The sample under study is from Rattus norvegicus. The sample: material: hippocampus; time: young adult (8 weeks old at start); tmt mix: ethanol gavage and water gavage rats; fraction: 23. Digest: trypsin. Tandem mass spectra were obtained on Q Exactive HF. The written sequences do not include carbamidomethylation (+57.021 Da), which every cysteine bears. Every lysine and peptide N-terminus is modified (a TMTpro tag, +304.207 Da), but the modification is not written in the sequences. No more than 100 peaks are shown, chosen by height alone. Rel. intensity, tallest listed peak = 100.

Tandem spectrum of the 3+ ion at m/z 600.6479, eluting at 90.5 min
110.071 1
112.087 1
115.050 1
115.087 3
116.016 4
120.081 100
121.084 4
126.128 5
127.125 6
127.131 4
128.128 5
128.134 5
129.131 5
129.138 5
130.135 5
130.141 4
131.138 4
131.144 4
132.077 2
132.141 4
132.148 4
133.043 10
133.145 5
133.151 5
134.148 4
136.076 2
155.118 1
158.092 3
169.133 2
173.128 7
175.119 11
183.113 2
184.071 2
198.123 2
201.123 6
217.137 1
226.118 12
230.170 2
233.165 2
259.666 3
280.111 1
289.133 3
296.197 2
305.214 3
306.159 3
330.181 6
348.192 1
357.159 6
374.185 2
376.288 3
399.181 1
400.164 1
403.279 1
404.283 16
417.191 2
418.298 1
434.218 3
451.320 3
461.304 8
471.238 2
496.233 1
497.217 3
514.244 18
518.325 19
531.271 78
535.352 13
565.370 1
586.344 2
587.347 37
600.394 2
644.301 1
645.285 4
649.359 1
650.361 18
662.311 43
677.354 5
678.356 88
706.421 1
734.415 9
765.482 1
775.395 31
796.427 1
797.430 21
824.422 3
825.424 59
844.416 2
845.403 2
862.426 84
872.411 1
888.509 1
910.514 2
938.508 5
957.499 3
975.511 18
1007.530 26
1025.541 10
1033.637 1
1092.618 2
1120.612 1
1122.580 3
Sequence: VGGCFLSLMPQMR [99%]
Calculated mass: 1798.9217 Da
Precursor error: +0.1 ppm
Bond coverage: 12 of 12
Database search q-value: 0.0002
Protein's organism: Rattus norvegicus
Precursor neutral mass: 1798.922 Da
Annotation:
* 120.081 = F immonium
* 678.356 = b4
* 862.426 = y7
* 531.271 = y4
* 825.424 = b5
* 662.311 = y5
* 775.395 = y6
* 1007.530 = b7-H2O
* 797.430 = a5
* 518.325 = b3
* 650.361 = a4
* 514.244 = y4-NH3
* 975.511 = y8
* 404.283 = b1
* 226.118 = internal-PQ
* 175.119 = y1
* 1025.541 = b7
* 133.043 = C(cam) immonium
* 461.304 = b2
* 173.128 = internal-LS-CO
* 201.123 = internal-LS
* 330.181 = internal-FLS-H2O
* 357.159 = internal-MPQ
* 127.125 = tag reporter
* 938.508 = b6
* 126.128 = tag reporter
* 128.134 = tag reporter
* 130.135 = tag reporter
* 133.145 = tag reporter
* 133.151 = tag reporter
* 129.131 = tag reporter
* 128.128 = tag reporter
* 129.138 = tag reporter
* 132.148 = tag reporter
* 131.144 = tag reporter
* 645.285 = y5-NH3
* 132.141 = tag reporter
* 130.141 = tag reporter
* 131.138 = tag reporter
* 134.148 = tag reporter
* 121.084 = F immonium isotope
* 127.131 = tag reporter
* 1122.580 = y9
* 306.159 = y2
* 434.218 = y3
* 957.499 = y8-H2O
* 305.214 = whole tag
* 289.133 = y2-NH3
* 376.288 = a1
* 158.092 = y1-NH3
* 183.113 = internal-LS-H2O
* 417.191 = y3-NH3
* 844.416 = y7-H2O
* 910.514 = a6
* 198.123 = internal-PQ-CO
* 845.403 = y7-NH3
* 115.050 = internal-GG
* 1120.612 = b8-H2O
* 348.192 = internal-FLS
* 112.087 = R-NH3 immonium